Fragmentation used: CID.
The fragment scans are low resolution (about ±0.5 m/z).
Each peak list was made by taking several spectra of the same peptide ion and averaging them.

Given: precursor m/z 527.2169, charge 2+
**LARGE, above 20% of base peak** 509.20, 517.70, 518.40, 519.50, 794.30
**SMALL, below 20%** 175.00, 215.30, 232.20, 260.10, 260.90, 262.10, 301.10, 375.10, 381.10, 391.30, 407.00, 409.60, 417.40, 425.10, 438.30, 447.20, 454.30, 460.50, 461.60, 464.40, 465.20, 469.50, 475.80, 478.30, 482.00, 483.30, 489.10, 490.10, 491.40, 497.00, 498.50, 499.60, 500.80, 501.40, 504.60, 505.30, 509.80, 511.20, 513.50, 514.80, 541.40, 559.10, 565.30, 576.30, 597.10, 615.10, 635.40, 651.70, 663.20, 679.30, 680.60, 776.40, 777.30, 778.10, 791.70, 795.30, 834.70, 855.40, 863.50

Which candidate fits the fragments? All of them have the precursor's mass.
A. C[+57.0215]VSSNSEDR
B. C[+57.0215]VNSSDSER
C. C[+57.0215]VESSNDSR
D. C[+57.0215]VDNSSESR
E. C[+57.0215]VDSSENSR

Answer: D (C[+57.0215]VDNSSESR).

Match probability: 99%
Identified fragments: {"262.10": "y2", "391.30": "y3", "478.30": "y4", "565.30": "y5", "679.30": "y6", "794.30": "y7", "260.10": "b2", "375.10": "b3", "489.10": "b4", "576.30": "b5", "663.20": "b6", "776.40": "y7-H2O", "559.10": "b5-NH3", "232.20": "a2", "518.40": "precursor-H2O^2", "490.10": "b4 isotope", "795.30": "y7 isotope"}